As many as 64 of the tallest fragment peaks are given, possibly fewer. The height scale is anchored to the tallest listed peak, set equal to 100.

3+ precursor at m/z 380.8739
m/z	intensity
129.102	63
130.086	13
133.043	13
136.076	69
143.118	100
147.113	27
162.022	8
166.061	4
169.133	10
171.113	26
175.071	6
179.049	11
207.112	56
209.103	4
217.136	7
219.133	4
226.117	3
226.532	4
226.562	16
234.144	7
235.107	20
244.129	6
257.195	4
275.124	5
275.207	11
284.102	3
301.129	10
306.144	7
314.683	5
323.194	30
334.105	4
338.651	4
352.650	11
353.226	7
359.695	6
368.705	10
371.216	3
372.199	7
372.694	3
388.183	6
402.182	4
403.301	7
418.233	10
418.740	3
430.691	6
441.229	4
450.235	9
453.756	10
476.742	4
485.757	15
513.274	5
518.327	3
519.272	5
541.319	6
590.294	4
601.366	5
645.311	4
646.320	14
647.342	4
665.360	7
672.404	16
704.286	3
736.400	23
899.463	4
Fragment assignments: 147.113 is y1 +K; 275.207 is y2 +K; 403.301 is y3 +K; 518.327 is y4 +D; 665.360 is y5 +M(ox); 736.400 is y6 +A; 368.705 is y6(2+); 899.463 is y7 +Y; 450.235 is y7(2+); 485.757 is y8(2+) +A; 171.113 is b2 +AV; 129.102 is y1-H2O; 130.086 is y1-NH3; 257.195 is y2-H2O; 601.366 is y5-CH4SO; 647.342 is y5-H2O; 672.404 is y6-CH4SO; 359.695 is y6-H2O(2+); 418.233 is y7-CH4SO(2+); 441.229 is y7-H2O(2+); 453.756 is y8-CH4SO(2+); 476.742 is y8-H2O(2+); 143.118 is a2; 207.112 is internal AY-CO; 235.107 is internal AY; 244.129 is internal DK; 306.144 is internal AYA; 334.105 is internal AM(ox)D; 136.076 is imm(Y)
Best hit: AVAYAM(ox)DKKK
Conf.: firm
Not ruled out: none close
PTMs: oxidation on M6 | Formula: C50H85N13O15S | Theoretical neutral mass: 1139.6009 Da | Share of listed intensity explained: 69% | Bonds covered: 8 of 9 | Source protein: ABC-type dipeptide transport system, periplasmic component (Ferpe_1837, H9UEE5)

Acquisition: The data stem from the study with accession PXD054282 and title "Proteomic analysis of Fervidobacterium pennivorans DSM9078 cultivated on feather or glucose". Material from Fervidobacterium pennivorans DSM 9078 was analysed. Conditions of this sample: strain: DSM 9078; genome: CP003260. Cleaved with trypsin. Which instrument? Orbitrap Exploris 480.